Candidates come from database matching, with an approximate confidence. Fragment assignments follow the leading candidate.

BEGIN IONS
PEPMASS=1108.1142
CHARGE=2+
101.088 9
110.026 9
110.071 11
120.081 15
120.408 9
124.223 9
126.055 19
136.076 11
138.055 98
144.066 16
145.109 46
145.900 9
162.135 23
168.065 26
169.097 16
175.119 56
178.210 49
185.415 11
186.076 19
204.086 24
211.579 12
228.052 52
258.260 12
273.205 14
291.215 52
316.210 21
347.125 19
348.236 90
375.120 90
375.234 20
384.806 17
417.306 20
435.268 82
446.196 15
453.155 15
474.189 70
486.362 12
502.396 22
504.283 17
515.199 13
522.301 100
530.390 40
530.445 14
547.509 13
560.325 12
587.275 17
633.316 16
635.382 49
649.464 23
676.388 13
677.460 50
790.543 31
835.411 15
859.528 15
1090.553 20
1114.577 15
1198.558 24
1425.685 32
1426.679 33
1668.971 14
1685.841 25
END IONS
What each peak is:
y1: 175.12
b3: 677.46
cleaved tag: 145.11
b2: 530.39
y13 isotope: 1426.68
y13: 1425.69
b4: 790.54
y15: 1685.84
y10: 1198.56
a3: 649.46
a2: 502.40
b1: 417.31
y3: 375.23
y4: 504.28
y5: 633.32
y7: 835.41
immonium F: 120.08
Putative peptide: [+144.1021]-K[+144.1021]LFIGGLSFETTEESLR
How sure: 0.99
Modified residues: an iTRAQ 4-plex tag on the N-terminus and an iTRAQ 4-plex tag on K1 | Theoretical neutral mass: 2214.2140 Da | Mass error: -0.1 ppm | Matched intensity: 28% | Bonds covered: 10 of 16 | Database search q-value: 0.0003 | Taxon: Mus musculus | Measured neutral mass: 2214.214 Da

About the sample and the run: Sample: Mus musculus. Cmtm4 knockout mice made by CRISPR-Cas9 show male infertility. Sperm proteins from pooled knockout and wild-type mice were compared by iTRAQ-labelled quantitative proteomics. The sample: material: sperm; itraq mix: Cmtm4 knockout and wild type. The digesting enzyme was trypsin. The mass spectrometer used for acquisition was Q Exactive.